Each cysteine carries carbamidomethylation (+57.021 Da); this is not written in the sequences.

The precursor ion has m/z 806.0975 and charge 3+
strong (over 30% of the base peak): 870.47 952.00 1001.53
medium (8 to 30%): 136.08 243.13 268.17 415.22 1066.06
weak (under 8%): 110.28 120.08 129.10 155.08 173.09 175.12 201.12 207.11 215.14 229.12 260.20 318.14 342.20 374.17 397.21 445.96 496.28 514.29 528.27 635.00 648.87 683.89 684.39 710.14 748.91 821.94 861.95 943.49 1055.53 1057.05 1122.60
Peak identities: 175.12 y1 +R, 683.89 y13++, 821.94 y15++ +FE, 870.47 y16++ +P, 952.00 y17++ +Y, 1001.53 y18++ +V, 1066.06 y19++ +E, 1122.60 y20++ +I, 173.09 b2 +AT, 415.22 b4 +IE, 514.29 b5 +V, 861.95 y16-NH3++, 943.49 y17-NH3++, 1057.05 y19-H2O++, 155.08 b2-H2O, 268.17 b3-H2O, 397.21 b4-H2O, 496.28 b5-H2O, 201.12 int EV-CO, 215.14 int TI, 229.12 int EV, 243.13 int IE, 342.20 int IEV, 374.17 int PFE, 120.08 F immonium, 136.08 Y immonium, 684.39 y13++ isotope
Leading candidate: ATIEVYPFEAGFGVSVAHPIRR
Probability: 90%
PTMs: none
Elemental formula: C112H170N30O30
Cleavages seen: 8 of 21
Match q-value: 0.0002
Protein match: DNA-directed RNA polymerase subunit alpha (rpoA, B9L6T7)
Protein positions: 23-44
Precursor neutral mass: 2415.271 Da
Residues whose order the peaks leave open: A1-T2, F8-E9, A10-R21

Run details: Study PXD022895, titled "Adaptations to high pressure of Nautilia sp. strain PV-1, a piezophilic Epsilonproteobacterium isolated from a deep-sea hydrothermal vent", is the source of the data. The sample analysed here came from Nautilia sp. PV-1. Cells lysed in Laemmli buffer with sonication and urea, SDS-PAGE gel bands trypsin-digested, peptides desalted on a precolumn and separated on a 75 µm nano column; label-free spectral counting on Q Exactive HF with nanoelectrospray. Sample conditions: strain: PV-1; material: cells; genome: NZ_CP026530. Enzymatic digestion was performed using trypsin. The spectra were recorded on Q Exactive HF.